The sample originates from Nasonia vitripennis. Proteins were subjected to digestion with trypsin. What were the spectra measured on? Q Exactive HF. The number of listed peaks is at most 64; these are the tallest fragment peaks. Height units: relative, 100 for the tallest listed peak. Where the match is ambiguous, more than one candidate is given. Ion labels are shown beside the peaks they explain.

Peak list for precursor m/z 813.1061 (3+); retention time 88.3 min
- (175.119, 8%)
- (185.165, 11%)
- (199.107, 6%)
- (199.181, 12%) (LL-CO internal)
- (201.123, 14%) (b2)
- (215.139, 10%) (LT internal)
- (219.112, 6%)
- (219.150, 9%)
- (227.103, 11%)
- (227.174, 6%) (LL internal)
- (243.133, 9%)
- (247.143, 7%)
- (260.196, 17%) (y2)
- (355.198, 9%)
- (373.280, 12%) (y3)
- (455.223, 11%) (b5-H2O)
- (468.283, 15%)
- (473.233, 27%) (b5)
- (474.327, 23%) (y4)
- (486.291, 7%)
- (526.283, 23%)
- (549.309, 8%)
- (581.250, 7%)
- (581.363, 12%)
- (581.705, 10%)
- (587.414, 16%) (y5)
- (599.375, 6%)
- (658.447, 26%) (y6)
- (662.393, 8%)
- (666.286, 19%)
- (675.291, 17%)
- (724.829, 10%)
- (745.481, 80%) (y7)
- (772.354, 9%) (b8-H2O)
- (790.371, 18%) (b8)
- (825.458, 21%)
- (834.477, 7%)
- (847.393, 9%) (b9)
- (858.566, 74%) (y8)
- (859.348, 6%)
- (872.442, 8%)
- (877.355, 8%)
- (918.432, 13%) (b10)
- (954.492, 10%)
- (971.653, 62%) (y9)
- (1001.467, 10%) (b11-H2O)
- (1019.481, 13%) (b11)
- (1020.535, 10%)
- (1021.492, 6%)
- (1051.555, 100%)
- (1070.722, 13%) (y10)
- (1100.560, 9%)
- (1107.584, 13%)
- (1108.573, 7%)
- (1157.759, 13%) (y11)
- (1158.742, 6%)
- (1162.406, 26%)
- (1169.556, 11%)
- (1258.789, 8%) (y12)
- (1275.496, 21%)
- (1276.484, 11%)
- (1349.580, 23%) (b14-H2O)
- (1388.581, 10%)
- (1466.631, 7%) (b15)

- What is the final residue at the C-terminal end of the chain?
  Lysine, K.

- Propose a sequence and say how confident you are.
  VTGTNPGYGATC[Carbamidomethyl]TSVLLSALTILK (0.99)

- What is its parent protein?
  Saccharopine dehydrogenase NADP binding domain-containing protein (A0A7M7J262), residues 360 to 383 (other genes whose proteins hold it: 1).

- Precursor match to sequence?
  Compared with the calculated m/z (813.1051), the error amounts to +1.3 ppm.

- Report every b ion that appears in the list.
  b2, b5, b8, b9, b10, b11 and b15.